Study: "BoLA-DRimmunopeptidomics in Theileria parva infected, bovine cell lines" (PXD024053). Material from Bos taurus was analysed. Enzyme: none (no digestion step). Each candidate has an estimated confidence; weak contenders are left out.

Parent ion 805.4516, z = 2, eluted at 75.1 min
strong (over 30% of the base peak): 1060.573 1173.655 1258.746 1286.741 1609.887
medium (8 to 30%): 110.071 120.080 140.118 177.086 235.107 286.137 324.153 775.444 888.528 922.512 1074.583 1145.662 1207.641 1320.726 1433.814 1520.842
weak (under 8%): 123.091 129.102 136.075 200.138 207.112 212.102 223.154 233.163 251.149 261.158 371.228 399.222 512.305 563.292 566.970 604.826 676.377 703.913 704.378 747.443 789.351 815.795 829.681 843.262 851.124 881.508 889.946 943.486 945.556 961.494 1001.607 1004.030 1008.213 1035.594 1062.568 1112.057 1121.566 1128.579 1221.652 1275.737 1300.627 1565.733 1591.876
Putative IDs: {"DRKYLVIGDLLFSA": 0.99}
PTMs: none
Monoisotopic mass: 1608.8875 Da
Precursor mass error: +0.7 ppm
Intensity explained: 74%
Bonds covered: 10 of 13
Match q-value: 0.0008
Protein: Synaptogyrin-2 (SYNGR2, A7E3W5)
Protein positions: 100-113
Order taken from the database: D1-Y4
Matched peaks:
1286.741 b11
1173.655 b10
1060.573 b9
1609.887 p
1258.746 a11
120.080 imm F
1145.662 a10
888.528 b7
1433.814 b12
775.444 b6
235.107 int(FS)
286.137 int(IGD)
324.153 y3
1520.842 b13
177.086 y2
399.222 int(IGDL)
136.075 imm Y
676.377 b5
233.163 int(LF-CO)
207.112 int(FS-CO)
261.158 int(LF)
945.556 b8
563.292 b4